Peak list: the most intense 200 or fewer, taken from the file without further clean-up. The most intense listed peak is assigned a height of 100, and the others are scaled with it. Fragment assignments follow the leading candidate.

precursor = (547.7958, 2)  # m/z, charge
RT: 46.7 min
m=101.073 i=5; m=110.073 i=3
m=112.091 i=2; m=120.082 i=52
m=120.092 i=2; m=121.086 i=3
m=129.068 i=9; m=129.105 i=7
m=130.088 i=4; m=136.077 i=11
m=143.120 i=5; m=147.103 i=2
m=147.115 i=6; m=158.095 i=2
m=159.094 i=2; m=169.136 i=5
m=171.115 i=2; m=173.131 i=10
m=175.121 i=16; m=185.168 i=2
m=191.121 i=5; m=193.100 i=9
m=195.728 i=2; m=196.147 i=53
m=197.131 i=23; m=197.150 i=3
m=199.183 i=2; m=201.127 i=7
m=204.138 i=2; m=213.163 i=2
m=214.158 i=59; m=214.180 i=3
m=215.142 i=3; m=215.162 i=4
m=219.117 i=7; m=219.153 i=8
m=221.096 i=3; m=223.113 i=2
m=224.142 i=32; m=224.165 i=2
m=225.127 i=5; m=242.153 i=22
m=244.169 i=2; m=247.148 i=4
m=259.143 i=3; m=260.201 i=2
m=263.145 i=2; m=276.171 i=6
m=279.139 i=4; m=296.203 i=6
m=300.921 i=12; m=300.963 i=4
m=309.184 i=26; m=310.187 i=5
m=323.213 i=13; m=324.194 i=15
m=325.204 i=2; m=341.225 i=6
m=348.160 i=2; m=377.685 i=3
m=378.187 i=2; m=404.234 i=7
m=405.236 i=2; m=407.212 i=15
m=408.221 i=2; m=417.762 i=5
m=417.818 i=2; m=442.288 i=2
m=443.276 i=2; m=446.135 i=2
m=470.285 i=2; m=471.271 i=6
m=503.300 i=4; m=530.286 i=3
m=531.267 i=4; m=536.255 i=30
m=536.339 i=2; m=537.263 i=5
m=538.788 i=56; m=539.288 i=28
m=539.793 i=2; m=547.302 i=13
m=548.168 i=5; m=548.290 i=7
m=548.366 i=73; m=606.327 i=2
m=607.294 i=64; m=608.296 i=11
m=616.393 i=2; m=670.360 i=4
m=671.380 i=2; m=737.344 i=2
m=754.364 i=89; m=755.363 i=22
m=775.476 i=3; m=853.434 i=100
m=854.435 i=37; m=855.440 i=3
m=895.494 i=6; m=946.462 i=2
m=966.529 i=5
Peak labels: 175.12 (y1 +R); 276.17 (y2 +T); 407.21 (y3 +M); 536.26 (y4 +E); 607.29 (y5 +A); 754.36 (y6 +F); 377.69 (y6 2+); 853.43 (y7 +V); 242.15 (b2 +QI); 341.23 (b3 +V); 158.10 (y1-NH3); 259.14 (y2-NH3); 737.34 (y6-NH3); 224.14 (b2-H2O); 225.13 (b2-NH3); 323.21 (b3-H2O); 324.19 (b3-NH3); 470.29 (b4-H2O); 471.27 (b4-NH3); 670.36 (b6-H2O); 101.07 (a1); 214.16 (a2); 538.79 (p-H2O 2+); 185.17 (int(IV-CO)); 191.12 (int(FA-CO)); 213.16 (int(IV)); 219.12 (int(FA)); 219.15 (int(VF-CO)); 247.15 (int(VF)); 348.16 (int(FAE)); 120.08 (imm(F)); 121.09 (imm(F) iso1); 215.16 (a2 iso1); 378.19 (y6 2+ iso1); 537.26 (y4 iso1); 539.29 (p-H2O 2+ iso1); 539.79 (p-H2O 2+ iso2); 608.30 (y5 iso1); 755.36 (y6 iso1); 854.44 (y7 iso1); 855.44 (y7 iso2)
Sequences that fit:
1) QIVFAEMTR: 99%
Mass error: +16.5 ppm
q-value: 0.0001
Organism: Leuconostoc gelidum
Order taken from the database: Q1-I2

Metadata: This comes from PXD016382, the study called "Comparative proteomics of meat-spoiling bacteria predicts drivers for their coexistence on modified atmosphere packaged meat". Experimental condition: material: bacterial cells; medium: meat simulation medium; time: exponential growth phase. The peptides result from digestion with trypsin. Setup: Q Exactive HF-X, HCD.